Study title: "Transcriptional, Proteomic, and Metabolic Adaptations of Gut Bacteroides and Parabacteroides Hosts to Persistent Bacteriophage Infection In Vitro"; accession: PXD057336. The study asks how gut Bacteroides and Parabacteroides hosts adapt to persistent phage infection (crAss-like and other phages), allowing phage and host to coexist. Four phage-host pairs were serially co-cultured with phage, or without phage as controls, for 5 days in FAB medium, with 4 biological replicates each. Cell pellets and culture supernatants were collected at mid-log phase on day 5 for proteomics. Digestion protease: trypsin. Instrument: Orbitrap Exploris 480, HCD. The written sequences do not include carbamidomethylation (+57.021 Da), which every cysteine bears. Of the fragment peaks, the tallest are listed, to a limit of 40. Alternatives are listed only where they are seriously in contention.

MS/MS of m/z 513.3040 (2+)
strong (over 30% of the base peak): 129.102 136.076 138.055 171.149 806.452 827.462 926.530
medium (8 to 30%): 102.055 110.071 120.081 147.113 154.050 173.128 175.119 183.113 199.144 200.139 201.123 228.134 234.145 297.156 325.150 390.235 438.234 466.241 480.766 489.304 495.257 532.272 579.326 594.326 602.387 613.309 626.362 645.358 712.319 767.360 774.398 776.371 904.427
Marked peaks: {"147.113": "y1 +K", "234.145": "y2 +S", "390.235": "y4 +GV", "489.304": "y5 +V", "602.387": "y6 +I", "827.462": "y9 +D(-h2o)GA", "926.530": "y10 +V", "199.144": "b2 +VV", "129.102": "y1-H2O", "171.149": "a2", "325.150": "VD(-h2o)GA internal"}
Peptide call: VVD(-h2o)GAIVGVSK (85%)
Modified residues: dehydration on D3
Error: +1.7 ppm
Matched intensity: 47%
Backbone bonds with an ion: 7 of 10
Order not shown by the fragments: D3-A5, G8-V9